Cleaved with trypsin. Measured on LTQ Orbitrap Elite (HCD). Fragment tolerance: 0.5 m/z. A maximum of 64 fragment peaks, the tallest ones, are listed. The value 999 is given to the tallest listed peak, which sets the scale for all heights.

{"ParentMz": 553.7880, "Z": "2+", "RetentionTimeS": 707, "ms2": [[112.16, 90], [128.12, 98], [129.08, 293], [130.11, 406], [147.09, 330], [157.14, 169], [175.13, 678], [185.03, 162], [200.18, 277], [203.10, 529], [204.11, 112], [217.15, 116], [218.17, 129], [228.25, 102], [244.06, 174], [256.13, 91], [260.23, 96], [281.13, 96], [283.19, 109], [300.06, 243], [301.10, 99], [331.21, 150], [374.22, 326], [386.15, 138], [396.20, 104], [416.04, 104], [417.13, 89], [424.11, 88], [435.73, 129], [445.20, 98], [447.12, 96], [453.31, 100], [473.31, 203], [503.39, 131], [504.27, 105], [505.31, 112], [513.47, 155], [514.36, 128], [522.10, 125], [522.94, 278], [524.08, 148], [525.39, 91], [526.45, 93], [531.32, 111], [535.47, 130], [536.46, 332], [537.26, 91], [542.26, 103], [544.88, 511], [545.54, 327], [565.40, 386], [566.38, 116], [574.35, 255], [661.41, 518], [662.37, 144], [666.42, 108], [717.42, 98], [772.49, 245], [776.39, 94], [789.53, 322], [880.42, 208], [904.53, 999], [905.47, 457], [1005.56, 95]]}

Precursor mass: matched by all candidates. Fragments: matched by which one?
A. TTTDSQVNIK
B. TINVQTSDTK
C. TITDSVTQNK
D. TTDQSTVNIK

D, peptide TTDQSTVNIK.

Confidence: 99%
Fragment annotation: y8 at 904.53; a2 at 175.13; b2 at 203.10; y6 at 661.41; p-H2O++ at 544.88; y8 13C at 905.47; y1-NH3 at 130.11; y1 at 147.09; y3 at 374.22; y7 at 789.53; y1-H2O at 129.08; y5 at 574.35; b3-H2O at 300.06; y4 at 473.31; b2-H2O at 185.03; y6++ at 331.21; y6 13C at 662.37; y9++ at 503.39; y2 at 260.23; y9 at 1005.56